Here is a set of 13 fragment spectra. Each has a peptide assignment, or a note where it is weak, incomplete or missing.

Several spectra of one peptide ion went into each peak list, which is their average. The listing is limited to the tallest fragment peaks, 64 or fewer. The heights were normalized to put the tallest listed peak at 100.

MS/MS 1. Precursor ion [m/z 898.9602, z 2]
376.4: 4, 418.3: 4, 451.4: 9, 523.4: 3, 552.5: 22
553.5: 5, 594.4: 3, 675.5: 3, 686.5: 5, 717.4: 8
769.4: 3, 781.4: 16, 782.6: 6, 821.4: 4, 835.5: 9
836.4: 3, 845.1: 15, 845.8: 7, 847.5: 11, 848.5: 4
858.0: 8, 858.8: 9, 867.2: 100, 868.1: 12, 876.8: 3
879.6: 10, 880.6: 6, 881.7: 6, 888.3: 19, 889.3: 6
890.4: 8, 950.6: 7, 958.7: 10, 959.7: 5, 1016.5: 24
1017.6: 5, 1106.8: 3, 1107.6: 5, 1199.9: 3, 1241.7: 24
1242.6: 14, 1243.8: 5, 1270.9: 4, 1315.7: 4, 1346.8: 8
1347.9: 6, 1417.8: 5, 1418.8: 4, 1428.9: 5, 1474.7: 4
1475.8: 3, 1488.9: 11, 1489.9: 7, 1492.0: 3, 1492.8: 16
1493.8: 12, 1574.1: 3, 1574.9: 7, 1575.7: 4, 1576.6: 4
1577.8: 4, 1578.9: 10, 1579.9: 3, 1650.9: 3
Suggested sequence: [+304.2054]-LM[+15.9949]TDGFNSC[+57.0215]K[+304.2054] [90%]
Formula: C62[13C]14H125N19[15N]2O24S2
Bond coverage: 3 of 9
Labelled peaks:
  418.3 b1
  451.4 y1
  594.4 y2-NH3
  781.4 b4
  782.6 b4+i
  1016.5 y6
  1017.6 y6+i
  1346.8 b9
  1347.9 b9+i

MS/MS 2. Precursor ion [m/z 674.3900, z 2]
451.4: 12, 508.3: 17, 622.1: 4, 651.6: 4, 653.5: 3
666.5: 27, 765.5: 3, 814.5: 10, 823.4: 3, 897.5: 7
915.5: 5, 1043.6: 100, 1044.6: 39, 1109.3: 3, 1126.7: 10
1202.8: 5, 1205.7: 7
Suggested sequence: [+304.2054]-TEFSAGK[+304.2054] [95%]
Formula: C46[13C]14H98N14[15N]2O18
Bond coverage: 3 of 6
Labelled peaks:
  451.4 y1
  508.3 y2
  666.5 y4
  823.4 b5-NH3
  897.5 b6

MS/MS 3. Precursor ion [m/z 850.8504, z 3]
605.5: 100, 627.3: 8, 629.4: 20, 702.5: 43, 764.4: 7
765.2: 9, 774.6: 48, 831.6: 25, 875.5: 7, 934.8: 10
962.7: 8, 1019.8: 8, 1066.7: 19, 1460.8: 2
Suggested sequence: [+304.2054]-TAFSELIPLLAAGSTPLLK[+304.2054] [90%]
Formula: C105[13C]14H200N26[15N]2O32
Bond coverage: 6 of 18
Labelled peaks:
  774.6 y4
  875.5 y5
  962.7 y6
  1019.8 y7
  1066.7 b7
  1460.8 b11

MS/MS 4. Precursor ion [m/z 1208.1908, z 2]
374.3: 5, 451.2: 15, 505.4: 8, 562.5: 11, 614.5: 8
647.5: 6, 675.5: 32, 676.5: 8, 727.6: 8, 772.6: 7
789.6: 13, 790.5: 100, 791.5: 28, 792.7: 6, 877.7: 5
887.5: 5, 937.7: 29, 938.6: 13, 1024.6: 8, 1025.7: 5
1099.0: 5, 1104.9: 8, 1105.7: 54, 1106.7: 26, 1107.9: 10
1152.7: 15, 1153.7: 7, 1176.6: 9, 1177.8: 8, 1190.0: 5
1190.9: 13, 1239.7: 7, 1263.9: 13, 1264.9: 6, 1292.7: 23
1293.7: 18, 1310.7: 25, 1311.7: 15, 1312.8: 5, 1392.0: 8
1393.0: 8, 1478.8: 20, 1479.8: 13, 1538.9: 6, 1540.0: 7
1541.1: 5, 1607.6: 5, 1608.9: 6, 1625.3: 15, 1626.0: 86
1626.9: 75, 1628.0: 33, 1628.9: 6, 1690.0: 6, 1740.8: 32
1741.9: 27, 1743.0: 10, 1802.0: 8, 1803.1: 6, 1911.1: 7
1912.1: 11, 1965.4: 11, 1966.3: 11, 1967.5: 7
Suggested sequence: [+304.2054]-SIGIN[+0.9840]SFGASAPAPLLYK[+304.2054] [99%]
Formula: C98[13C]14H179N25[15N]2O31
Bond coverage: 13 of 17
Labelled peaks:
  451.2 y1
  505.4 b2
  562.5 b3
  614.5 y2
  647.5 a4
  675.5 b4
  676.5 b4+i
  727.6 y3
  772.6 b5-H2O
  790.5 b5
  791.5 b5+i
  877.7 b6
  937.7 y5
  938.6 y5+i
  1024.6 b7
  1025.7 b7+i
  1105.7 y7
  1106.7 y7+i
  1152.7 b9
  1153.7 b9+i
  1176.6 y8
  1177.8 y8+i
  1239.7 b10
  1263.9 y9
  1264.9 y9+i
  1292.7 b11-H2O
  1310.7 b11
  1311.7 b11+i
  1392.0 y11
  1393.0 y11+i
  1478.8 b13
  1479.8 b13+i
  1538.9 y12
  1608.9 y13-NH3
  1626.0 y13
  1626.9 y13+i
  1740.8 y14
  1741.9 y14+i
  1802.0 b16
  1803.1 b16+i
  1911.1 y16

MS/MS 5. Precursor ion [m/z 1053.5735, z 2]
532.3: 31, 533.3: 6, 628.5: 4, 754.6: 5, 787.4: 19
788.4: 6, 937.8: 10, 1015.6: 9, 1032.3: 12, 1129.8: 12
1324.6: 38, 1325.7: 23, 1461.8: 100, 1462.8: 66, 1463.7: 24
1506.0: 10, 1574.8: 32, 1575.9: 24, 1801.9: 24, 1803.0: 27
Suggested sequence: [+304.2054]-NIIHFYNLANQAVER [90%]
Formula: C88[13C]7H148N27[15N]O26
Bond coverage: 4 of 14
Labelled peaks:
  532.3 b2
  533.3 b2+i
  628.5 b3-NH3
  754.6 a4
  787.4 y7
  788.4 y7+i
  1324.6 y11
  1325.7 y11+i
  1461.8 y12
  1462.8 y12+i
  1574.8 y13
  1575.9 y13+i

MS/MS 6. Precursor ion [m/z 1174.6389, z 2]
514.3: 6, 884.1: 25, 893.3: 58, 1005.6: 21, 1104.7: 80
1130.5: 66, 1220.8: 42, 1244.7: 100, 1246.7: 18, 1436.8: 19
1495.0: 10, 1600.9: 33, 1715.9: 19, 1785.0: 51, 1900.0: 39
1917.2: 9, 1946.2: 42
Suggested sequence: [+304.2054]-VHGWETDDVEQIAIK[+304.2054] [90%]
Formula: C91[13C]14H166N26[15N]2O32
Bond coverage: 4 of 14
Labelled peaks:
  884.1 b13-H2O^2
  893.3 b13^2
  1005.6 y6
  1104.7 y7
  1244.7 b8
  1600.9 b11
  1785.0 b13

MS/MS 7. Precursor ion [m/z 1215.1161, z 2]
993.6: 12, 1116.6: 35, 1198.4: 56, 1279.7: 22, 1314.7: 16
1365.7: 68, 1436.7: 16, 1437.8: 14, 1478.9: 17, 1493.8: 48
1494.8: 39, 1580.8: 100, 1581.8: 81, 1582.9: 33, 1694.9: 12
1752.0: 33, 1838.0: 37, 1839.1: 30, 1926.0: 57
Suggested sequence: [+304.2054]-TVSSGISGASYYTGTFSAVNR [90%]
Formula: C99[13C]7H165N28[15N]O36
Bond coverage: 6 of 20
Labelled peaks:
  993.6 b8
  1314.7 b11
  1365.7 y12
  1436.7 y13
  1437.8 y13+i
  1493.8 y14
  1494.8 y14+i
  1580.8 y15
  1581.8 y15+i
  1838.0 y18
  1839.1 y18+i

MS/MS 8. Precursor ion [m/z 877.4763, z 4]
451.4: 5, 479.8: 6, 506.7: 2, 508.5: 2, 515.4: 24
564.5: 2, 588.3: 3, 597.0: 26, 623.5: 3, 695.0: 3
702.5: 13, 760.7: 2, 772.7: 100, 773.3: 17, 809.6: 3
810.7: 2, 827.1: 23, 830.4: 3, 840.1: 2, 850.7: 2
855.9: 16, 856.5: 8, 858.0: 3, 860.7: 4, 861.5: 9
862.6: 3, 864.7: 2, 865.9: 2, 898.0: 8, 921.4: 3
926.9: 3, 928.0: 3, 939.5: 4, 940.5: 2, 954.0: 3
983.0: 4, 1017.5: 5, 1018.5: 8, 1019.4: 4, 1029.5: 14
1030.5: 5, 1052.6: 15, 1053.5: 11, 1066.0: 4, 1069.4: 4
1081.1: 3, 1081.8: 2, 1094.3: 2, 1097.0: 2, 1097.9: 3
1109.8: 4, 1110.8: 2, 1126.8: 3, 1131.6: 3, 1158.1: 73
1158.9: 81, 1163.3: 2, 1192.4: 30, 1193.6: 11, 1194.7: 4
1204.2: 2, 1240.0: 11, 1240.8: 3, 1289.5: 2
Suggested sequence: [+304.2054]-GLAGSGNPAYPGGPFFNPLGFGK[+304.2054]DEK[+304.2054] [90%]
Formula: C141[13C]21H244N39[15N]3O44
Bond coverage: 8 of 25
Labelled peaks:
  451.4 y1
  515.4 b9^2
  597.0 b10^2
  702.5 b13^2
  772.7 y16^3
  827.1 y17^3
  861.5 b7
  862.6 b7+i
  898.0 b16^2
  1029.5 b9
  1030.5 b9+i
  1052.6 y13^2
  1081.1 y14^2
  1158.1 y16^2
  1192.4 b10
  1240.0 y17^2
  1289.5 b11

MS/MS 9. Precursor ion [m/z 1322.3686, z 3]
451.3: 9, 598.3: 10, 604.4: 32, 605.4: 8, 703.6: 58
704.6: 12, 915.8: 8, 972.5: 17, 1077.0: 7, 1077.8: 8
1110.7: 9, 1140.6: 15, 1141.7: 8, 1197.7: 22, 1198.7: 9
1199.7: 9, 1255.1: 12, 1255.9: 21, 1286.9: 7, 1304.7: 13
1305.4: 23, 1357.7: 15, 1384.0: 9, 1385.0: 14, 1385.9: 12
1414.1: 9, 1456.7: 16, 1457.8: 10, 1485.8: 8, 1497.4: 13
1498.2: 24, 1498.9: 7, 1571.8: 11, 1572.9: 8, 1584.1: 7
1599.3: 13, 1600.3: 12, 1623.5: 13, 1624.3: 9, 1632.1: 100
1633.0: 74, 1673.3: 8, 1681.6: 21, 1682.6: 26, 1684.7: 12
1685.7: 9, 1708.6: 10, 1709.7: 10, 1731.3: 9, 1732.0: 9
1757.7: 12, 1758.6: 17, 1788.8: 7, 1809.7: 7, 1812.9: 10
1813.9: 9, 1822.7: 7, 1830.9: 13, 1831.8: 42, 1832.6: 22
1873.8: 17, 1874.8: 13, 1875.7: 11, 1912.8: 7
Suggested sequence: [+304.2054]-SLVVPGDNIWVNVDVLMTHDVC[+57.0215]GPGAFGIFK[+304.2054] [99%]
Formula: C167[13C]14H282N44[15N]2O49S2
Bond coverage: 13 of 30
Labelled peaks:
  451.3 y1
  598.3 y2
  604.4 b3
  605.4 b3+i
  703.6 b4
  704.6 b4+i
  972.5 b7
  1077.0 y17^2
  1140.6 y8
  1141.7 y8+i
  1197.7 y9 or b19^2
  1255.1 b20^2
  1304.7 b21^2
  1357.7 y10
  1385.0 b22^2
  1456.7 y11
  1457.8 y11+i
  1497.4 y24^2
  1571.8 y12
  1572.9 y12+i
  1599.3 b27^2
  1632.1 y27^2
  1681.6 y28^2
  1684.7 b29^2
  1731.3 y29^2
  1757.7 b30^2
  1812.9 b14
  1813.9 b14+i

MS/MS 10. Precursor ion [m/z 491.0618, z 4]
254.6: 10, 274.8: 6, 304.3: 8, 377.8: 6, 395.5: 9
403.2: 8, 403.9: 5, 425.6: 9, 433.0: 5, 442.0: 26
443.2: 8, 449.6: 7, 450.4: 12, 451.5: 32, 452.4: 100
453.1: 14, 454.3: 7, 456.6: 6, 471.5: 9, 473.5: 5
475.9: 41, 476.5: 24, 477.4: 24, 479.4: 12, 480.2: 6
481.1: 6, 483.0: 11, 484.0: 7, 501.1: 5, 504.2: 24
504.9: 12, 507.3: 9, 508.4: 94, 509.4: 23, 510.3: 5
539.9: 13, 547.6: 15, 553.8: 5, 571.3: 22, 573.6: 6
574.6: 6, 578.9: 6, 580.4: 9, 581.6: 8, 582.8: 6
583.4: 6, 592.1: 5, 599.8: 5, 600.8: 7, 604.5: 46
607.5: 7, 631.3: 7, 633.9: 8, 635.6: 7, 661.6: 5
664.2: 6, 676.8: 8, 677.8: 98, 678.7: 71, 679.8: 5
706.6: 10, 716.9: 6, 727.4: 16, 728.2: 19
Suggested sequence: [+304.2054]-LVPLLTEAGAIAGK[+304.2054] [90%]
Formula: C76[13C]14H157N21[15N]2O24
Bond coverage: 3 of 13
Labelled peaks:
  451.5 y1
  508.4 y2
  509.4 y2+i
  571.3 b8^2
  727.4 b4 or b12^2

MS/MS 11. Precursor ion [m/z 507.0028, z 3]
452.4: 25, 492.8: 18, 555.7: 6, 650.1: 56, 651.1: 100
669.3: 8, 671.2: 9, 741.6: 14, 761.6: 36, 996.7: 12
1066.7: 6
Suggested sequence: [+304.2054]-LLARPNVK[+304.2054] [60%]; or something unlisted [40%]
Labelled peaks:
  741.6 b4-NH3
  761.6 y4

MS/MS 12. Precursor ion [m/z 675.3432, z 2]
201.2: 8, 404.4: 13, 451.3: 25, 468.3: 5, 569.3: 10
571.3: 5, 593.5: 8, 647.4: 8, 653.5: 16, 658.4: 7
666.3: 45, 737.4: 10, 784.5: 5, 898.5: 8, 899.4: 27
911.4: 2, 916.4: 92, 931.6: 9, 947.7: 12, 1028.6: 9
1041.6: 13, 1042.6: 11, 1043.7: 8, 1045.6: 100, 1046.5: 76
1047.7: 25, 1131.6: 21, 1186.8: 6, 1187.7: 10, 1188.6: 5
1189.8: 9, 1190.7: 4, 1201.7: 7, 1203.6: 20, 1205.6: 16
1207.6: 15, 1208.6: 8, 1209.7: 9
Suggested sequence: [+304.2054]-EYWATYGR [60%]; or something unlisted [40%]
Labelled peaks:
  569.3 a2
  666.3 p-H2O^2
  898.5 y7-H2O
  899.4 y7-NH3
  916.4 y7

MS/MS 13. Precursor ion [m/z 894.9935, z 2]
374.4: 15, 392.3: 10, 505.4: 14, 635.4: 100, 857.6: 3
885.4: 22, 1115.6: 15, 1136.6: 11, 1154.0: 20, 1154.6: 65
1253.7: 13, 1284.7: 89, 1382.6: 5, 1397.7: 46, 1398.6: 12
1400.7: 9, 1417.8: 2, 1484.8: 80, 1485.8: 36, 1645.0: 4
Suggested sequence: [+304.2054]-SIGISNYDVFLTR [90%]
Formula: C74[13C]7H129N20[15N]O24
Bond coverage: 5 of 12
Labelled peaks:
  392.3 b1
  505.4 b2
  635.4 y5
  1136.6 b8-H2O
  1154.6 b8
  1253.7 b9
  1284.7 y11
  1382.6 b10-H2O
  1397.7 y12
  1398.6 y12+i
  1400.7 b10

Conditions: Organism of origin: Arabidopsis thaliana. Precursor fragmentation: CID. Fragments were measured at unit resolution, so match them within 0.5 m/z.